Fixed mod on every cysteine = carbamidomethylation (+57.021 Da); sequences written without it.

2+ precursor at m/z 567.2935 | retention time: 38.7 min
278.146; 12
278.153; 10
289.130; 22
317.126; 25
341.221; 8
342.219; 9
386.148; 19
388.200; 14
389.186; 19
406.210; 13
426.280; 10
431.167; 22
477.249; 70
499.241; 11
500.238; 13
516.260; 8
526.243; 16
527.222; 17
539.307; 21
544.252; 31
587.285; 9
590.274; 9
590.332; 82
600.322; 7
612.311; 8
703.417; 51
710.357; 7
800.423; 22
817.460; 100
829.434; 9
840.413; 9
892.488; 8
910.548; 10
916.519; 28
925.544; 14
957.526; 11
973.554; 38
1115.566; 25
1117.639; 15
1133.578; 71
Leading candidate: CGVNLLAQMK (99%)
Modified residues: only the fixed ones | Error: -0.7 ppm | Residues the ladder does not order: M9-K10
Identified fragments:
- 278.153: y2+
- 289.130: a3+
- 317.126: b3+
- 388.200: y3-H2O+
- 389.186: y3-NH3+
- 406.210: y3+
- 431.167: b4+
- 477.249: y4+
- 516.260: a5+
- 526.243: b5-H2O+
- 527.222: b5-NH3+
- 544.252: b5+
- 590.332: y5+
- 703.417: y6+
- 710.357: b7-H2O+
- 800.423: y7-NH3+
- 817.460: y7+
- 916.519: y8+
- 973.554: y9+
- 1133.578: parent+

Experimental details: The material is from Caulobacter vibrioides NA1000. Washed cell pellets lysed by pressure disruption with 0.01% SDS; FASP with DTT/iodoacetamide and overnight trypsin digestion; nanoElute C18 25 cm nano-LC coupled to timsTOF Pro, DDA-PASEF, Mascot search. Sample details: strain: NA1000; material: whole cells. The peptides come from proteins digested with trypsin. Which instrument? timsTOF Pro.